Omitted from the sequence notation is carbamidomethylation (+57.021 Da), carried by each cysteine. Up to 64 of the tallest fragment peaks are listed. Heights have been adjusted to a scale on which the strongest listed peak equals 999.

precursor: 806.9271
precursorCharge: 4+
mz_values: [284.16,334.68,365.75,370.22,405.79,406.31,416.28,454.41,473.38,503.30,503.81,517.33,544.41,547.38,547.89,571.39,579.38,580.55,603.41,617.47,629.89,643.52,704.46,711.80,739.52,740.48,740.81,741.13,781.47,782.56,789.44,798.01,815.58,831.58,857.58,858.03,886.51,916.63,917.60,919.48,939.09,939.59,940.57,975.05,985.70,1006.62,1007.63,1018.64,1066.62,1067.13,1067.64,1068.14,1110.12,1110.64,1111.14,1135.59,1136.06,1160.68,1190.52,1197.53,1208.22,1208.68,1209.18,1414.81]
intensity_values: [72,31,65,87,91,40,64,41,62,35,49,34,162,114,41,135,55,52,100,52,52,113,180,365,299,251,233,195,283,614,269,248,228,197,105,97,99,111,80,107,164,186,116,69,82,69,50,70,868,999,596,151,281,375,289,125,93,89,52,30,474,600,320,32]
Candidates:
  RFVPAPAAPVSPSASEVGASDFSIVTPARQGR	90%
Formula: C142H226N42O44
Calculated monoisotopic mass: 3223.6738 Da
Explained intensity: 36%
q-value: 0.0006
Organism: Acidithiobacillus caldus
Peak assignments:
- b6++, 334.68
- b7++, 370.22
- b8++, 405.79
- b9++, 454.41
- b10++, 503.81
- b11++, 547.38
- b5, 571.39
- y21+++, 711.80
- b7, 739.52
- y15++, 781.47
- b16++ or a8, 782.56
- y17-H2O++, 886.51
- y18++, 939.09
- b10, 1006.62
- b10 isotope, 1007.63
- y21++, 1066.62
- y22++, 1110.12
- b12, 1190.52
- y24++, 1208.22

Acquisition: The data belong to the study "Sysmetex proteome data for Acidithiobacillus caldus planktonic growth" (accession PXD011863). The sample derives from Acidithiobacillus caldus. Experimental condition: material: planktonic cells. Protease used: trypsin. Tandem mass spectra were obtained on LTQ Orbitrap Elite. Expect fragment mass errors of up to 0.5 m/z.